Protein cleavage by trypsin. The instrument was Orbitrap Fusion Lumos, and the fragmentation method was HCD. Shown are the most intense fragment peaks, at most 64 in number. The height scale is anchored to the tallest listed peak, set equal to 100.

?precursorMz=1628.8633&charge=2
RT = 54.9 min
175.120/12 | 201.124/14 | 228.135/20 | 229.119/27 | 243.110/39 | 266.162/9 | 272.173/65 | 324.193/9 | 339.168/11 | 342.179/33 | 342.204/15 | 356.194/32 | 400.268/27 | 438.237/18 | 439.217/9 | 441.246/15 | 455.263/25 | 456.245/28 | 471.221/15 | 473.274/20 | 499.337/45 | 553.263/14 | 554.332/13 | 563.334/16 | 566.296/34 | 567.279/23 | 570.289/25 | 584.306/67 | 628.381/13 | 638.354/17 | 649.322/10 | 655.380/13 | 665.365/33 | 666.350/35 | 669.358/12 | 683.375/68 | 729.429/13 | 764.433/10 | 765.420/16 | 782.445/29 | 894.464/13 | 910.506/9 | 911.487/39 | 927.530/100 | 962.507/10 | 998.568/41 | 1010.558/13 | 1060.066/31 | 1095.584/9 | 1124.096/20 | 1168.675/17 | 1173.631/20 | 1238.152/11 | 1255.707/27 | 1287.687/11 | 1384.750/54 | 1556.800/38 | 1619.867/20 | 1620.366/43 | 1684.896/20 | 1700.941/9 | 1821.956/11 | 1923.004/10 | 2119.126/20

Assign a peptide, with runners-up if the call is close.
EVINQVVEVGAPVTHKGDESGLAPTTEVKPR
How sure: 99%

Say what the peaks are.
y1	175.12
a2	201.12
int IN	228.14
b2	229.12
int NQ	243.11
int HK	266.16
y2	272.17
b3-H2O	324.19
int NQV	342.18
b3	342.20
int INQ	356.19
y3	400.27
b4-H2O	438.24
b4-NH3	439.22
int NQVV	441.25
int VINQ	455.26
b4	456.25
y4	499.34
int PVTHK	563.33
b5-H2O	566.30
b5-NH3	567.28
b5	584.31
y5	628.38
a6	655.38
b6-H2O	665.37
b6-NH3	666.35
b6	683.38
y6	729.43
b7-H2O	764.43
b7-NH3	765.42
b7	782.45
b8-NH3	894.46
y8-NH3	910.51
b8	911.49
y8	927.53
y9	998.57
b9	1010.56
y20++	1060.07
y21++	1095.58
y22++	1124.10
y11	1168.68
y23++	1173.63
y24++	1238.15
y12	1255.71
y25++	1287.69
y13	1384.75
y15	1556.80
precursor-H2O++	1619.87
precursor-NH3++	1620.37
y16	1684.90
b16	1700.94
y17	1821.96
y18	1923.00
y20	2119.13

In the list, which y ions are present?
y1, y2, y3, y4, y5, y6, y8, y9, y11, y12, y13, y15, y16, y17, y18, y20, y21, y22, y23, y24 and y25.